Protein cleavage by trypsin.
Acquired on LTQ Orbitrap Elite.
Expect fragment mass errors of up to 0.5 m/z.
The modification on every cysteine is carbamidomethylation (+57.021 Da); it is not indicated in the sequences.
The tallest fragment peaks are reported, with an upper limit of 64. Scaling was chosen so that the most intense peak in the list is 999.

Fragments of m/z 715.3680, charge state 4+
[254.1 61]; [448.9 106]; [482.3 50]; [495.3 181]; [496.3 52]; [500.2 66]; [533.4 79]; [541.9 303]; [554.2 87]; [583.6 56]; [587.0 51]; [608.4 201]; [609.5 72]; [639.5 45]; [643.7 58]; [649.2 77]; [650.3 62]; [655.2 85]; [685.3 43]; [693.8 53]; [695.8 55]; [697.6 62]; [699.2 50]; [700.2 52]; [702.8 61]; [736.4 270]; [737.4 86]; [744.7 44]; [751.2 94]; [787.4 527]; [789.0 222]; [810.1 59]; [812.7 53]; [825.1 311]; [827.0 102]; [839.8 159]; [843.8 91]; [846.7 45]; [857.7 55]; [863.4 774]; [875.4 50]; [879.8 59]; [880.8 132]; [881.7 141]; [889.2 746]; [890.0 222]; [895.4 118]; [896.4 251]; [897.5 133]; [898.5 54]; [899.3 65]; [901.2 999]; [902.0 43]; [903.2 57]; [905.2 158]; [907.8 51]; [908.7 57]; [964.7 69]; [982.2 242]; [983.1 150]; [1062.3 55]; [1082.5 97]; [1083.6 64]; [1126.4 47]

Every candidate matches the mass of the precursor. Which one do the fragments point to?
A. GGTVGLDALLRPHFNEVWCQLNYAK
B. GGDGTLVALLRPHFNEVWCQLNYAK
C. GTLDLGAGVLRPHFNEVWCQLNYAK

The answer is C.

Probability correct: 0.99
Identified fragments:
254.1 b3-H2O
448.9 y7^2
482.3 b5-H2O
495.3 y4
496.3 y4 M+1
500.2 b5
541.9 y8^2
608.4 y5
609.5 y5 M+1
655.2 b18^3 or y15^3
685.3 b8
736.4 y6
737.4 y6 M+1
751.2 b20^3
787.4 y20^3
789.0 b21^3
825.1 y21^3
827.0 b22^3
839.8 b16^2
863.4 y22^3
889.2 b17^2
896.4 y7
901.2 y23^3
982.2 b18^2
1082.5 y8
1083.6 y8 M+1